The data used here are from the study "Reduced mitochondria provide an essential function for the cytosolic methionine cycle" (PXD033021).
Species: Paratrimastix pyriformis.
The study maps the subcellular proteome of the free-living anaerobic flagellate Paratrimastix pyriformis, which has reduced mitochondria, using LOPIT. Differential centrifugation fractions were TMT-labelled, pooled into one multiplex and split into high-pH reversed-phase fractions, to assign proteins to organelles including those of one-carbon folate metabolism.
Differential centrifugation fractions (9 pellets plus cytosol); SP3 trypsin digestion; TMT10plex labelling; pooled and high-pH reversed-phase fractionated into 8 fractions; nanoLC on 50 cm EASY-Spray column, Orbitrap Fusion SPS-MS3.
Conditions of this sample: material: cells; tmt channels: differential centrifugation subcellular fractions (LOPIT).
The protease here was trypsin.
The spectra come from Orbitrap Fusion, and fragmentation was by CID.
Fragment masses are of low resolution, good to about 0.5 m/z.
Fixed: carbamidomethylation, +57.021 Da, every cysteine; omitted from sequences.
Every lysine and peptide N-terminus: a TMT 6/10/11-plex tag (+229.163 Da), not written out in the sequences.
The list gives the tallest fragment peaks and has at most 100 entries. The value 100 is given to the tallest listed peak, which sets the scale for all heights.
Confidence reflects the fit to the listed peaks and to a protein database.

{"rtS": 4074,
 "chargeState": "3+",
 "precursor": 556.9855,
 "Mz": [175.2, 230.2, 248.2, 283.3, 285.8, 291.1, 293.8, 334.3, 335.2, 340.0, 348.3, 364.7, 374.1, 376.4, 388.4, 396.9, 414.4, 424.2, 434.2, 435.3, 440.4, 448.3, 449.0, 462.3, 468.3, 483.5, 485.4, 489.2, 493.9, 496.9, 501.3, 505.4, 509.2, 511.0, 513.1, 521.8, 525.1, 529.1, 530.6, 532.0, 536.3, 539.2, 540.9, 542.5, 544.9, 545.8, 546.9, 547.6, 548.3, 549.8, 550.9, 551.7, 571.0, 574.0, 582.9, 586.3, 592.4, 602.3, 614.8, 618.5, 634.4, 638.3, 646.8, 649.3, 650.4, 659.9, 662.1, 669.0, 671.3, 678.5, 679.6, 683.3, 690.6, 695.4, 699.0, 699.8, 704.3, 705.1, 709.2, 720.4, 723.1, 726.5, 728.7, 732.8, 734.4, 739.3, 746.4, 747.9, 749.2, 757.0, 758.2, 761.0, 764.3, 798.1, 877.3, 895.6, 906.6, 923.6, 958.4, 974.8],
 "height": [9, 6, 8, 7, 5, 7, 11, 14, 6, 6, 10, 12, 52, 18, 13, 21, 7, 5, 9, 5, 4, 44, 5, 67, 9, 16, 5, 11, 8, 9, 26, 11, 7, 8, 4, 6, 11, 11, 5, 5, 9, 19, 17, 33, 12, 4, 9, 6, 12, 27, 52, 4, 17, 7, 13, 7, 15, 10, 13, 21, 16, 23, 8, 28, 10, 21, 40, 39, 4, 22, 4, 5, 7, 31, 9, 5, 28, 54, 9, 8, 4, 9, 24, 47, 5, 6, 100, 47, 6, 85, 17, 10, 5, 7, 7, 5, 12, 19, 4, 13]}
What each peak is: 175.2 (y1 +R), 434.2 (y4 +TAS), 505.4 (y5 +A), 592.4 (y6 +S), 649.3 (y7 +G), 746.4 (y8 +P), 374.1 (y8^2), 877.3 (y9 +M), 485.4 (b2 +VR), 695.4 (b4 +PL), 348.3 (b4^2), 396.9 (b5^2 +P), 923.6 (b6 +M), 462.3 (b6^2), 511.0 (b7^2 +P), 539.2 (b8^2 +G), 582.9 (b9^2 +S), 618.5 (b10^2 +A), 669.0 (b11^2 +T), 704.3 (b12^2 +A), 747.9 (b13^2 +S), 468.3 (b2-NH3), 678.5 (b4-NH3), 906.6 (b6-NH3), 550.9 (precursor-H2O^3), 650.4 (y7 M+1), 679.6 (b4-NH3 M+1)
Peptide call: VRPLPMPGSATASR - 99%
Modified residues: only the fixed ones | Molecular formula: C69[13C]4H126N21[15N]O20S | Monoisotopic mass: 1667.9344 Da | Error: +0.2 ppm | Bond coverage: 11 of 13 | Species: Paratrimastix pyriformis | Order not shown by the fragments: V1-R2, P3-L4